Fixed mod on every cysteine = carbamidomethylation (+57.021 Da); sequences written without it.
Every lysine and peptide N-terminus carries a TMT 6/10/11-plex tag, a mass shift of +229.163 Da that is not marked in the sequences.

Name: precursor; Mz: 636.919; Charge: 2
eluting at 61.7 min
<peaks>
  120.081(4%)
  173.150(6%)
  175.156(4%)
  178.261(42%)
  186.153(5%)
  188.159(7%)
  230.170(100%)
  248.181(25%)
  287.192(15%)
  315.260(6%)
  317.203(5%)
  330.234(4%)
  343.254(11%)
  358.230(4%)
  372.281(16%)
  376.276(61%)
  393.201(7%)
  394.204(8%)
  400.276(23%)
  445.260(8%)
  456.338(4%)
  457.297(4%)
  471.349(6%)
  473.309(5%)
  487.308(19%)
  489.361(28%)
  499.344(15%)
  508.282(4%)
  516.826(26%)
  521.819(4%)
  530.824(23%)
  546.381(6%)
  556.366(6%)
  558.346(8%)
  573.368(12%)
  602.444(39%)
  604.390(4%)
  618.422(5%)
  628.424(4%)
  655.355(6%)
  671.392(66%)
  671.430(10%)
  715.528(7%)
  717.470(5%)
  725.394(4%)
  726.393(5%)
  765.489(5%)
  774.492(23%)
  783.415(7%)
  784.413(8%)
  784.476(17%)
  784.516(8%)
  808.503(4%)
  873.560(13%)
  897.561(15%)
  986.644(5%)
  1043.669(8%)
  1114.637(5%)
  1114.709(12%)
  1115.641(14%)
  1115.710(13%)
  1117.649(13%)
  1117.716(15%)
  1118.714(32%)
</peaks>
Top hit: GLVGDIIK
Conf.: 99%
Modifications: only the fixed ones
Species: Cricetulus griseus
Identified fragments: 230.170 -> intact tag; 287.192 -> b(1)+; 372.281 -> a(2)+; 376.276 -> y(1)+; 400.276 -> b(2)+; 471.349 -> a(3)+; 489.361 -> y(2)+; 499.344 -> b(3)+; 556.366 -> b(4)+; 602.444 -> y(3)+; 671.392 -> b(5)+; 717.470 -> y(4)+; 774.492 -> y(5)+; 784.476 -> b(6)+; 873.560 -> y(6)+; 897.561 -> b(7)+; 986.644 -> y(7)+

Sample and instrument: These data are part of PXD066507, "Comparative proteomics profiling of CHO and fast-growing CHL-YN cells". Sample source (organism): Cricetulus griseus. RIPA lysis, DTT/iodoacetamide, SP3 cleanup, on-bead trypsin digestion, TMT10plex labelling, pooling, basic reversed-phase fractionation into 24 fractions; nanoLC C18 90 min gradient, Orbitrap Fusion Lumos, data-dependent top-15 HCD MS2. The sample: tmt channels: CHO-K1-IgG cells, CHL-YN-IgG cells, lung tissue (triplicates); fraction: 23. The protease here was trypsin. Data were collected with HCD fragmentation on Orbitrap Fusion Lumos.